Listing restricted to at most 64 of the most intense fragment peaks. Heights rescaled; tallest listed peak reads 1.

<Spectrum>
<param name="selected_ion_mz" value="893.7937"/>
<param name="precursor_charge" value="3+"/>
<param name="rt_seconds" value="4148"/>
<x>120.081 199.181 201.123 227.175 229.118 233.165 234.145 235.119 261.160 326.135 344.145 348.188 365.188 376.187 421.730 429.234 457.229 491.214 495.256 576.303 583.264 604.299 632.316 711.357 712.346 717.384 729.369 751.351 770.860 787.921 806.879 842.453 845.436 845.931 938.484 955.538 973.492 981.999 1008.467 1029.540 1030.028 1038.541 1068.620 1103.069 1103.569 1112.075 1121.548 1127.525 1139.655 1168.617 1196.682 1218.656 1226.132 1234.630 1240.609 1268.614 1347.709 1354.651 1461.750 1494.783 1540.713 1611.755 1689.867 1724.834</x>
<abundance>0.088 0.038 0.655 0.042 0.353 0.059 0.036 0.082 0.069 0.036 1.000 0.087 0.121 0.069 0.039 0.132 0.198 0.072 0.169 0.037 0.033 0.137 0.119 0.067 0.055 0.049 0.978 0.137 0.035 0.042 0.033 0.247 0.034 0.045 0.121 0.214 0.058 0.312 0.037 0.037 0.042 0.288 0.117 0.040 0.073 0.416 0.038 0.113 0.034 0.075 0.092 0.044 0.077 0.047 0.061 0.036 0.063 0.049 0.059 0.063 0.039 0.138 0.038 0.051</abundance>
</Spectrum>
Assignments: 234.145 -> y2; 348.188 -> y3; 495.256 -> y4; 632.316 -> y5; 729.369 -> y6; 365.188 -> y6(2+); 842.453 -> y7; 421.730 -> y7(2+); 955.538 -> y8; 1068.620 -> y9; 1139.655 -> y10; 1196.682 -> y11; 1689.867 -> y15; 845.436 -> y15(2+); 938.484 -> y17(2+); 981.999 -> y18(2+); 1038.541 -> y19(2+); 1112.075 -> y20(2+); 1168.617 -> y21(2+); 1226.132 -> y22(2+); 229.118 -> b2; 344.145 -> b3; 457.229 -> b4; 604.299 -> b5; 717.384 -> b6; 1127.525 -> b10; 1240.609 -> b11; 1354.651 -> b12; 1540.713 -> b14; 1611.755 -> b15; 1724.834 -> b16; 711.357 -> y6-H2O; 712.346 -> y6-NH3; 973.492 -> y18-NH3(2+); 1029.540 -> y19-H2O(2+); 1030.028 -> y19-NH3(2+); 1103.069 -> y20-H2O(2+); 1103.569 -> y20-NH3(2+); 326.135 -> b3-H2O; 201.123 -> a2; 429.234 -> a4; 576.303 -> a5; 199.181 -> internal LL-CO; 227.175 -> internal LL; 233.165 -> internal IF-CO; 235.119 -> internal PH; 261.160 -> internal IF; 376.187 -> internal DIF; 583.264 -> internal PHFNS; 120.081 -> imm F; 845.931 -> y15(2+) iso1
Best match: DLDIFLSSVDINEGALLLPHFNSK with a sodium ion in place of a proton (+21.982 Da); the site is not settled
Confidence in the match: fairly high

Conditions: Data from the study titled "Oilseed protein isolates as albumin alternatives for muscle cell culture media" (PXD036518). Sample conditions: organism: Glycine max; material: soybean protein isolate; extract: alkaline extraction, acid precipitation, soluble at pH 7.2, ultrafiltration 3 kDa. The digestion used trypsin. For these measurements the instrument was Orbitrap Exploris 480 and fragmentation was done by HCD.